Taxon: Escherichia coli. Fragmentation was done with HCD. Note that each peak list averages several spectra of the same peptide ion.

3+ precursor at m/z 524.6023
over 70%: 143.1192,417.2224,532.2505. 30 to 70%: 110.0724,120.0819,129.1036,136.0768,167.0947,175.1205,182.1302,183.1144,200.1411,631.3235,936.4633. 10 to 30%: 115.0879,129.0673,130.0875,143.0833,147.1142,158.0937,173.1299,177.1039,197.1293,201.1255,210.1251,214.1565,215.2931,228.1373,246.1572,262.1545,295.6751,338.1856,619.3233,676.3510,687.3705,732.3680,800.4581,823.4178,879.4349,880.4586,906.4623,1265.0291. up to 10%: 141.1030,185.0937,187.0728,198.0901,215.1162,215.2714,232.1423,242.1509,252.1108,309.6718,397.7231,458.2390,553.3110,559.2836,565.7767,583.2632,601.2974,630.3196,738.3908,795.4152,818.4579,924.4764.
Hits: {"QVLTH[Carbamidomethyl]GFTVDGQGR": 0.99}
Modifications: carbamidomethylation on H5
Chemical formula: C67H106N22O22
Calculated monoisotopic mass: 1570.7852 Da
Explained intensity: 50%
Bond coverage: 10 of 13
Protein match: Isoleucine--tRNA ligase (ileS, P00956)
Location: 588-601
Species: Escherichia coli
Order not fixed by the main ion series: Q1-V2, L3-T4, G11-Q12
Fragment assignments: imm H = 110.07; imm F = 120.08; y1-NH3+ = 158.09; internal TV-CO = 173.13; y1+ = 175.12; internal TV-H2O = 183.11; a2+ = 200.14; internal TV = 201.13; b2-H2O+ = 210.13; y2-NH3+ = 215.12; b2+ = 228.14; y2+ = 232.14; internal H[Carbamidomethyl]G = 252.11; b5-H2O++ = 309.67; b6-H2O++ = 338.19; y4+ = 417.22; y5+ = 532.25; y10++ = 565.78; b5-NH3+ = 619.32; y6+ = 631.32; b6-NH3+ = 676.35; y7+ = 732.37; b7-NH3+ = 823.42; y8+ = 879.43; b8-NH3+ = 924.48; y9+ = 936.46